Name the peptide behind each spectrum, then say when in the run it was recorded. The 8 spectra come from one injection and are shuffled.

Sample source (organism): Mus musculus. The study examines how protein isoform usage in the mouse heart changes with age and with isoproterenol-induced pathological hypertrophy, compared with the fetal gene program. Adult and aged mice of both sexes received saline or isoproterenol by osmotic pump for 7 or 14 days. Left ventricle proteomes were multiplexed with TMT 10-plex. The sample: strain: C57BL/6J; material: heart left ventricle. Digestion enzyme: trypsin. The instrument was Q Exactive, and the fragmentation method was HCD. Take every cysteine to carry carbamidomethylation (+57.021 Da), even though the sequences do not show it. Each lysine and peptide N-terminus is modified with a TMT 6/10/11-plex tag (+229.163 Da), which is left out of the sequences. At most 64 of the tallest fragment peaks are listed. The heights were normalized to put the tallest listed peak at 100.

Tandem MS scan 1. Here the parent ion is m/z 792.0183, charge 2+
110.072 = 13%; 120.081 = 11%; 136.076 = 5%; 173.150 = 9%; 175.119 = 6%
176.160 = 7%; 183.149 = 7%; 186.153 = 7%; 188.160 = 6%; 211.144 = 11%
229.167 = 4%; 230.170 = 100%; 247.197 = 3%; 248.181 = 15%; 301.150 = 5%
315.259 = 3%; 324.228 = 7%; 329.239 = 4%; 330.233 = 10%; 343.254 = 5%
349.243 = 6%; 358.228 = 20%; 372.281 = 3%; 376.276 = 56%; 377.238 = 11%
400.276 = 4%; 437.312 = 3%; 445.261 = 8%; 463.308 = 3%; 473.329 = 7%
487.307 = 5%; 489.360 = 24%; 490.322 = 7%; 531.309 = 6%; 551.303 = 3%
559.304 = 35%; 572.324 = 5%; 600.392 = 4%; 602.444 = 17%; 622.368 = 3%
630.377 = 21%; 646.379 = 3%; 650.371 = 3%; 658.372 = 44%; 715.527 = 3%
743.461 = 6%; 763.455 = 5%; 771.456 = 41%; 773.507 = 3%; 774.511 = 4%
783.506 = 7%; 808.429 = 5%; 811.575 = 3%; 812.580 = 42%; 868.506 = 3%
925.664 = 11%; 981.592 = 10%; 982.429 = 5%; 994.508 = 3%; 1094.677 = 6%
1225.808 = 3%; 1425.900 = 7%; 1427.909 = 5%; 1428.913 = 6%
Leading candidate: QSNVLPIIIK
Estimated probability: 99%
Peak labels: LP-CO internal 183.149, LP internal 211.144, intact tag 230.170, SNV internal 301.150, LPI internal 324.228, a1 330.233, b1 358.228, y1 376.276, LPII internal 437.312, b2 445.261, y2 489.360, a3 531.309, b3 559.304, y3 602.444, a4 630.377, b4 658.372, y4 715.527, a5 743.461, b5 771.456, prec-NH3 2+ 783.506, y5 812.580, b6 868.506, y6 925.664, b7 981.592, b8 1094.677, y9 1225.808
Retention time: 63.1 min

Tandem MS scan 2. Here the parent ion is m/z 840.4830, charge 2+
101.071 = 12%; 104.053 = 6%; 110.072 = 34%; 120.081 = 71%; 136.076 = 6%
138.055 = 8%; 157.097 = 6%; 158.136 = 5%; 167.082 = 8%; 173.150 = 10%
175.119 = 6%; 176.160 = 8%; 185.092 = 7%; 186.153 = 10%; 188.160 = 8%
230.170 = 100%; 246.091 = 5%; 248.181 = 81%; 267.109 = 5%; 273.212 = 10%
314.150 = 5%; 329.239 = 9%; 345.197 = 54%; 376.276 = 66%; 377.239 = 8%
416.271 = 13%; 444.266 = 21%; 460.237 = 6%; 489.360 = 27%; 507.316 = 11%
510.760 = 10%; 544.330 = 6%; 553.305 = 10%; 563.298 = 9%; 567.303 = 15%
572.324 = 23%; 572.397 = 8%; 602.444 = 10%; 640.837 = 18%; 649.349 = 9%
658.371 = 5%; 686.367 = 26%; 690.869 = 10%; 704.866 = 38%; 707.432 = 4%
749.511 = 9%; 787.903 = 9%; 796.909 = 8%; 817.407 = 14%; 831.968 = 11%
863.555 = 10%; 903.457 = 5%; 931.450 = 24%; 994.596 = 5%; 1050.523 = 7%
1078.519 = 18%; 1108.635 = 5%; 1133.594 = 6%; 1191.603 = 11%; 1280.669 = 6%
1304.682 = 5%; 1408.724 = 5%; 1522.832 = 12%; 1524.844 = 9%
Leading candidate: DVQNMNFLLK
Estimated probability: 99%
Peak labels: imm Q 101.071, imm M 104.053, imm F 120.081, intact tag 230.170, NM internal 246.091, b1 345.197, y1 376.276, a2 416.271, b2 444.266, y2 489.360, a3 544.330, b3 572.324, y3 602.444, a4 658.371, b4 686.367, y4 749.511, b5 817.407, prec-NH3 2+ 831.968, y5 863.555, a6 903.457, b6 931.450, y6 994.596, a7 1050.523, b7 1078.519, y7 1108.635, b8 1191.603, b9 1304.682
Retention time: 65.0 min

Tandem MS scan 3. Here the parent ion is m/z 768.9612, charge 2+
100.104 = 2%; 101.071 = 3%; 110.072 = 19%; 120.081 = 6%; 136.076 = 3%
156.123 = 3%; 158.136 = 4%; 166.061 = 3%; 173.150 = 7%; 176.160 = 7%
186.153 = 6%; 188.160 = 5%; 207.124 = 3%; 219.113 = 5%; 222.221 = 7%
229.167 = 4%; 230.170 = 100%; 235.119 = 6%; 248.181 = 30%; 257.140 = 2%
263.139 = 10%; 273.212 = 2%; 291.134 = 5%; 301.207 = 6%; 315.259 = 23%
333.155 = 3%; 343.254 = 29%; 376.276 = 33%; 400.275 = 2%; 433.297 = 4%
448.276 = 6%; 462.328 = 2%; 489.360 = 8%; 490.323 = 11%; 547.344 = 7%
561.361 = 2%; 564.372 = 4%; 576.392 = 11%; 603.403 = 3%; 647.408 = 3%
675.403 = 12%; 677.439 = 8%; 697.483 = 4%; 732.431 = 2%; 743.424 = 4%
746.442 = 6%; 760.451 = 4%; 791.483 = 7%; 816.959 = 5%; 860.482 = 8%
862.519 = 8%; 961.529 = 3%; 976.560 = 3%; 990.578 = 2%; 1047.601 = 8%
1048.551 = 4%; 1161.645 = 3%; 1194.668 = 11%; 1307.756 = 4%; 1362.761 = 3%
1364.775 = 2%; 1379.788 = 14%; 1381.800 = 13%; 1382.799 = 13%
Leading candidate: IFGQANTSLK
Estimated probability: 99%
Peak labels: imm Q 101.071, imm F 120.081, intact tag 230.170, a1 315.259, FGQ internal 333.155, b1 343.254, y1 376.276, a2 462.328, y2 489.360, b2 490.323, b3 547.344, y3 576.392, a4 647.408, b4 675.403, y4 677.439, b5 746.442, prec-NH3 2+ 760.451, y5 791.483, b6 860.482, y6 862.519, b7 961.529, y7 990.578, y8 1047.601, b9 1161.645, y9 1194.668
Retention time: 52.2 min

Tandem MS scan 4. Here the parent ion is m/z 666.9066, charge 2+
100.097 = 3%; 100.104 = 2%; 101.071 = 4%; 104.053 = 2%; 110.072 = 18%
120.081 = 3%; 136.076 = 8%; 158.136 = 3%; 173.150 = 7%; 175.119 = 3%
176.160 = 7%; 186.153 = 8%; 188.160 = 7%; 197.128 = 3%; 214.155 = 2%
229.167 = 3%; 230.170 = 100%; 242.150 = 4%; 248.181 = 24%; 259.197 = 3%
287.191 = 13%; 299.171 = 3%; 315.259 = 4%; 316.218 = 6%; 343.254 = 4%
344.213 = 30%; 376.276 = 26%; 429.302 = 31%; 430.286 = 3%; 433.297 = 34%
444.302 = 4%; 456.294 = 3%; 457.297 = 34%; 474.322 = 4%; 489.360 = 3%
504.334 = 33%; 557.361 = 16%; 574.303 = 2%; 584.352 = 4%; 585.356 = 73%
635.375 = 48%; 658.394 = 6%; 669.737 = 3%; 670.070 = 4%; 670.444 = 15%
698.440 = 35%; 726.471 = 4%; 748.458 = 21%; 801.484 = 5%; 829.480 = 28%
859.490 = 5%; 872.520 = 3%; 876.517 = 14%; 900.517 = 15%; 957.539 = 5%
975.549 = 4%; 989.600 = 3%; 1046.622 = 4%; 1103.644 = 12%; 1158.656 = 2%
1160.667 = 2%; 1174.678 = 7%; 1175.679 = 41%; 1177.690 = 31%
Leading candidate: GGIQIMAGK
Estimated probability: 99%
Peak labels: imm Q 101.071, imm M 104.053, IQ-CO internal 214.155, intact tag 230.170, IQ internal 242.150, a1 259.197, b1 287.191, GIQ internal 299.171, a2 316.218, b2 344.213, y1 376.276, a3 429.302, y2 433.297, b3 457.297, y3 504.334, a4 557.361, b4 585.356, y4 635.375, prec-NH3 2+ 658.394, a5 670.444, b5 698.440, y5 748.458, a6 801.484, b6 829.480, y6-NH3 859.490, a7 872.520, y6 876.517, b7 900.517, b8 957.539, y7 989.600, y8 1046.622
Retention time: 47.3 min

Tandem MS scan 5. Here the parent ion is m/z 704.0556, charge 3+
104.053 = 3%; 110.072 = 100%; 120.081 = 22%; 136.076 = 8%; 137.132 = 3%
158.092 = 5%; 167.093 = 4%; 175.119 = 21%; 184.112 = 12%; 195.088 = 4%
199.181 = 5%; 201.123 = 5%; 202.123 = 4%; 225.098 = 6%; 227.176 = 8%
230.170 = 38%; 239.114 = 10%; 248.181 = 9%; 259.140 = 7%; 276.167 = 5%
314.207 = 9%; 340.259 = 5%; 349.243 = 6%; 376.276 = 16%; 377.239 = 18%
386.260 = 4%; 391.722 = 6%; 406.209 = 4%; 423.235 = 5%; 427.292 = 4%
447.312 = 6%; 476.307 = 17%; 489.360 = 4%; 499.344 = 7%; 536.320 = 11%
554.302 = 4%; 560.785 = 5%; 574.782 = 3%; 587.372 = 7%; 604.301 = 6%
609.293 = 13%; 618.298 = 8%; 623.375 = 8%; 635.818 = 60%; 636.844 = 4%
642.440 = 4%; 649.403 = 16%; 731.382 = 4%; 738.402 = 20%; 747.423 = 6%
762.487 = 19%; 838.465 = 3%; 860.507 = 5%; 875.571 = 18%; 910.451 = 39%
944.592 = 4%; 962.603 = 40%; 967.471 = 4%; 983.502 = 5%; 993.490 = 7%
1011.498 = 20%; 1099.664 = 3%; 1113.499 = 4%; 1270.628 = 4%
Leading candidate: FVFDGDTHSLIILFTR
Estimated probability: 99%
Peak labels: imm H 110.072, imm F 120.081, y1-NH3 158.092, y1 175.119, LI-CO internal 199.181, SL internal 201.123, HS internal 225.098, LI internal 227.176, intact tag 230.170, TH internal 239.114, y2-NH3 259.140, y2 276.167, SLI internal 314.207, LII internal 340.259, a1 349.243, b1 377.239, y3-NH3 406.209, y3 423.235, SLII internal 427.292, b2 476.307, y4 536.320, b8 2+ 574.782, b9-H2O 2+ 609.293, b9 2+ 618.298, b3 623.375, y5 649.403, b11 2+ 731.382, b4 738.402, y6 762.487, y7 875.571, b6 910.451, y8-H2O 944.592, y8 962.603, a7 983.502, b7-H2O 993.490, b7 1011.498, y9 1099.664
Retention time: 84.5 min

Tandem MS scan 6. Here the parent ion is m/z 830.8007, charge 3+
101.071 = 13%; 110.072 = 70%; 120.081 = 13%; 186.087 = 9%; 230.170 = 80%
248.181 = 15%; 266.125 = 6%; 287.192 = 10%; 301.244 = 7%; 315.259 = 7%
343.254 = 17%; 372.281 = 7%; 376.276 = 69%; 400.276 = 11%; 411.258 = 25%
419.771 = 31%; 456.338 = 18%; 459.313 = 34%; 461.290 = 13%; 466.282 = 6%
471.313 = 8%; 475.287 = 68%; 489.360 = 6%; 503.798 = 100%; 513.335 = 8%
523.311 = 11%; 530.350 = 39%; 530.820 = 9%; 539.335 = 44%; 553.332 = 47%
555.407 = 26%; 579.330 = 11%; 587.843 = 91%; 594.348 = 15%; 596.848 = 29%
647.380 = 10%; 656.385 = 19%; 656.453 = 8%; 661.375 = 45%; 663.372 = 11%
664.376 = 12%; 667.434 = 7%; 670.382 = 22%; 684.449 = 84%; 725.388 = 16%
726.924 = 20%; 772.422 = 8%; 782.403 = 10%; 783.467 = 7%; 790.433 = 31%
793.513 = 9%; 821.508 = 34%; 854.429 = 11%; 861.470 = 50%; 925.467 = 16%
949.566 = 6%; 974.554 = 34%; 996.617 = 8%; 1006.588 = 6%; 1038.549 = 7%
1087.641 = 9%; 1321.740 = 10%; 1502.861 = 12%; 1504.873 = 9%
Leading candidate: LLVEHQGVSFLLAEMAM(ox)K
Estimated probability: 99%
Peak labels: imm Q 101.071, imm H 110.072, imm F 120.081, QG internal 186.087, intact tag 230.170, HQ internal 266.125, a1 315.259, b1 343.254, y1 376.276, b5 2+ 411.258, b2 456.338, y2-CH4SO 459.313, b6-H2O 2+ 466.282, b6 2+ 475.287, b7 2+ 503.798, y2 523.311, y3-CH4SO 530.350, b8 2+ 553.332, b3 555.407, b9-H2O 2+ 587.843, y3 594.348, b9 2+ 596.848, a4 656.453, b10-H2O 2+ 661.375, b10 2+ 670.382, b4 684.449, y4 725.388, b11 2+ 726.924, b12 2+ 783.467, y5-CH4SO 790.433, a5 793.513, b5 821.508, y5 854.429, y6-CH4SO 861.470, y6 925.467, b6 949.566, y7-CH4SO 974.554, b7 1006.588, y7 1038.549, b8-H2O 1087.641, b10-H2O 1321.740
Retention time: 78.9 min

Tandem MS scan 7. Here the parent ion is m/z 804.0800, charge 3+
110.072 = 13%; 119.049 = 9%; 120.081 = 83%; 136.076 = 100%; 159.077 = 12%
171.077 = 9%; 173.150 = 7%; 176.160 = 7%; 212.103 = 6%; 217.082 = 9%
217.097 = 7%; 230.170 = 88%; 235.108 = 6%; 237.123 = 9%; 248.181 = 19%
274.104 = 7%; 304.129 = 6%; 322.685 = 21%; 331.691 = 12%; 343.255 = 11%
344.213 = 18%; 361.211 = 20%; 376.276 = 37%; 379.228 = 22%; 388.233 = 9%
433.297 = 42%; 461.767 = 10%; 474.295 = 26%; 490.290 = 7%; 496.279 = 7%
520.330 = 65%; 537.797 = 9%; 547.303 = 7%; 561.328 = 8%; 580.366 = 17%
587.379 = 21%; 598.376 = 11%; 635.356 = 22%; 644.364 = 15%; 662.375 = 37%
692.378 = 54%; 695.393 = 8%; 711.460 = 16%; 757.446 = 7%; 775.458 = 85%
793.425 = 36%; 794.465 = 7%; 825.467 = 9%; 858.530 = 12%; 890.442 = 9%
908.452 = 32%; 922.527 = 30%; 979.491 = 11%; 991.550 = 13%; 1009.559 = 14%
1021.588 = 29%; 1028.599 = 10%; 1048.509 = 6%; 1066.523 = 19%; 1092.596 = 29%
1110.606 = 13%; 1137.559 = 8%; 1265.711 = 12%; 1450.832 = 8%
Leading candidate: LM(ox)ATLFSTYASADTGDSGK
Estimated probability: 99%
Peak labels: imm F 120.081, imm Y 136.076, AS internal 159.077, DT internal 217.082, FS-H2O internal 217.097, intact tag 230.170, FS internal 235.108, SAD internal 274.104, b1 343.255, y1 376.276, y2 433.297, b2 490.290, y3 520.330, b3 561.328, b4-CH4SO 598.376, y4 635.356, b4-H2O 644.364, b4 662.375, y5 692.378, b5-CH4SO 711.460, b5-H2O 757.446, b5 775.458, y6 793.425, b6-CH4SO 858.530, y7-H2O 890.442, y7 908.452, b6 922.527, y8 979.491, b7-H2O 991.550, b7 1009.559, y9-H2O 1048.509, y9 1066.523, b8-H2O 1092.596, b8 1110.606, y10 1137.559
Retention time: 65.9 min

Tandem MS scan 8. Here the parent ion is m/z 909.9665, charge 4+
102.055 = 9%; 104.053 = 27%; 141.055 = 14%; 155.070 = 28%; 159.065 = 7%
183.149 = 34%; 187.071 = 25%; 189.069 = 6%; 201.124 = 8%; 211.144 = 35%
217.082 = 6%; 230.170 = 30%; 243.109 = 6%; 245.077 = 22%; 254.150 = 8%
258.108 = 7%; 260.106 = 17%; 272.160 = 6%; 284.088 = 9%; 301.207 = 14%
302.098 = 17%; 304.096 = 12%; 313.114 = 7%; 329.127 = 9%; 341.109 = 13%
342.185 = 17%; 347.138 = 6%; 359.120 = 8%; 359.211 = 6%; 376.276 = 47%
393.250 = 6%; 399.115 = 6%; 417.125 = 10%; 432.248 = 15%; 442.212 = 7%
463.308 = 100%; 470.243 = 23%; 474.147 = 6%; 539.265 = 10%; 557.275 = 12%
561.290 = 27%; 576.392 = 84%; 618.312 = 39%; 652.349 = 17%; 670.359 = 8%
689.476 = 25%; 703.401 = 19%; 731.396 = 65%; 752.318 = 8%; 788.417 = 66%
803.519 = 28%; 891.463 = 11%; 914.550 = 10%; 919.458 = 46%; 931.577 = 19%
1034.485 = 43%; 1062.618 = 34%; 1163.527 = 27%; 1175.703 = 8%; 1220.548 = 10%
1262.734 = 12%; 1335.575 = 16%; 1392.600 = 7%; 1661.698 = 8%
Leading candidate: AMEGLGMDEGDGEASILPIMQSIMQNLLSK
Estimated probability: 99%
Peak labels: imm E 102.055, imm M 104.053, LP-CO internal 183.149, EG internal 187.071, GM internal 189.069, SI internal 201.124, LP internal 211.144, DE-CO internal 217.082, intact tag 230.170, QN internal 243.109, DE internal 245.077, ASI-H2O internal 254.150, GEA internal 258.108, MQ internal 260.106, ASI internal 272.160, DEG-H2O internal 284.088, b1 301.207, DEG internal 302.098, GMD internal 304.096, MQS-H2O internal 329.127, PIM internal 342.185, MQS internal 347.138, EGDG internal 359.120, y1 376.276, DEGD internal 417.125, b2 432.248, y2 463.308, PIMQ internal 470.243, PIMQS internal 557.275, b3 561.290, y3 576.392, b4 618.312, PIMQSI internal 670.359, y4 689.476, a5 703.401, b5 731.396, b6 788.417, y5 803.519, a7 891.463, y6-NH3 914.550, b7 919.458, y6 931.577, b8 1034.485, y7 1062.618, b9 1163.527, y8 1175.703, b10 1220.548, y9 1262.734, b11 1335.575, b12 1392.600, b15-H2O 1661.698
Retention time: 110.7 min